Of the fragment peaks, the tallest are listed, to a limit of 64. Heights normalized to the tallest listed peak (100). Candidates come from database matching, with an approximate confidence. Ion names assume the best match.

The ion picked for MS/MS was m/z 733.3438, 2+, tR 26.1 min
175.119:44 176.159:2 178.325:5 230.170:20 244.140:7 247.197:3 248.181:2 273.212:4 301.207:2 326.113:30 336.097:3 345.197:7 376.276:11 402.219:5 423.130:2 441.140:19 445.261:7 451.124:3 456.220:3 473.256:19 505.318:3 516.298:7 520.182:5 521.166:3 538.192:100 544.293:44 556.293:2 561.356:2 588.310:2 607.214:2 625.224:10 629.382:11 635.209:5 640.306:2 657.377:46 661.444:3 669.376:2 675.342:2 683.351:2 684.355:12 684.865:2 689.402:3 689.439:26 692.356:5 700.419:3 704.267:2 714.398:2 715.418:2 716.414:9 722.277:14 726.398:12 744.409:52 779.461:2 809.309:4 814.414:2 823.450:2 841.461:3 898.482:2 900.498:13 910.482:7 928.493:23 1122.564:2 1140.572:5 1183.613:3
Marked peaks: 175.119 = y1 +R | 326.113 = y2 +C(+47.98) | 441.140 = y3 +D | 538.192 = y4 +P | 625.224 = y5 +S | 722.277 = y6 +P | 809.309 = y7 +S | 345.197 = b1 +(+229.16)-D | 402.219 = b2 +G | 473.256 = b3 +A | 544.293 = b4 +A | 657.377 = b5 +L | 744.409 = b6 +S | 841.461 = b7 +P | 928.493 = b8 +S | 1140.572 = b10 +PD | 423.130 = y3-H2O | 520.182 = y4-H2O | 521.166 = y4-NH3 | 607.214 = y5-H2O | 704.267 = y6-H2O | 726.398 = b6-H2O | 823.450 = b7-H2O | 910.482 = b8-H2O | 1122.564 = b10-H2O | 445.261 = a3 | 516.298 = a4 | 629.382 = a5 | 716.414 = a6 | 900.498 = a8 | 230.170 = whole tag
Best candidate: (+229.16)-DGAALSPSPDC(+47.98)R, probability 90%
Precursor error: +0.9 ppm; Intensity explained: 80%; Taxon: Mus musculus; Neutral mass: 1464.673 Da; Stretches of unproven order: none

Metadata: Organism: Mus musculus. Sample details: strain: C57BL/6J; material: quadriceps muscle; extract: TiO2 phosphopeptide enrichment (acetyl-lysine flow-through); sex: male; mixed groups: young, aged, aged + Corylin, pooled reference. Proteolytic enzyme: trypsin. For these measurements the instrument was Orbitrap Fusion Lumos.